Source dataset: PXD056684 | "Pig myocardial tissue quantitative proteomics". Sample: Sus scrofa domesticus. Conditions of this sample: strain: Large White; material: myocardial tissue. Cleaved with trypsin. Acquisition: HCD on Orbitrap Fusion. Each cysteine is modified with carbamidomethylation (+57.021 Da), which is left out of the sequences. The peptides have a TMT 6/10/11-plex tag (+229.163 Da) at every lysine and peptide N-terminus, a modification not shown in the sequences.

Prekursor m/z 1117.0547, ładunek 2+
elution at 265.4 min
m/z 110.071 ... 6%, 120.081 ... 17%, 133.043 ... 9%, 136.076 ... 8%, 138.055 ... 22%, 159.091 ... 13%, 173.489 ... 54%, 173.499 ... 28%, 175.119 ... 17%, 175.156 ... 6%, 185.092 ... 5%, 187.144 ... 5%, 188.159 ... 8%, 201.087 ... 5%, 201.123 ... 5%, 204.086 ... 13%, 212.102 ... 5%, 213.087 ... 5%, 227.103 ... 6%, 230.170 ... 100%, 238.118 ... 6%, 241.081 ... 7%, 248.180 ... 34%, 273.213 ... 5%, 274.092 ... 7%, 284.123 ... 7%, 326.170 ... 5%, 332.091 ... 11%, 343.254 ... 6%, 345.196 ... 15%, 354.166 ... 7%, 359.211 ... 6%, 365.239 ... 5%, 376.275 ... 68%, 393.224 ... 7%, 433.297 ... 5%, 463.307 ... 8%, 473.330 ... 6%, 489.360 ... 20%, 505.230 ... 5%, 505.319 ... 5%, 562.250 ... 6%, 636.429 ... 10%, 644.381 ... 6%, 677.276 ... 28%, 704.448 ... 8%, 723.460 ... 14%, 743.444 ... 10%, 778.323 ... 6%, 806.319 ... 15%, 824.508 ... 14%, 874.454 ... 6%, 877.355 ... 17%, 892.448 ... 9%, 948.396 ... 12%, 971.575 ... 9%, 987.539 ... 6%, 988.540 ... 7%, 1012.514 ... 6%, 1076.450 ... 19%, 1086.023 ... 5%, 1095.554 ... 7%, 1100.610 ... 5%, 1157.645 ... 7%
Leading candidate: DCGDEAAQWFTSFLK
Match confidence: 99%
Not ruled out: nothing close
Monoisotopic mass: 2232.0927 Da | Error: +1.0 ppm | Intensity explained: 50% | Measured neutral mass: 2232.095 Da | Order not fixed by the main ion series: none
Identified fragments: y1+ at 376.275, y2+ at 489.360, y3+ at 636.429, y4+ at 723.460, y5+ at 824.508, y6+ at 971.575, y7+ at 1157.645, b1+ at 345.196, b2+ at 505.230, b3+ at 562.250, b4+ at 677.276, b5+ at 806.319, b6+ at 877.355, b7+ at 948.396, b8+ at 1076.450, a5+ at 778.323, imm F at 120.081, imm C(cam) at 133.043, imm W at 159.091, whole tag at 230.170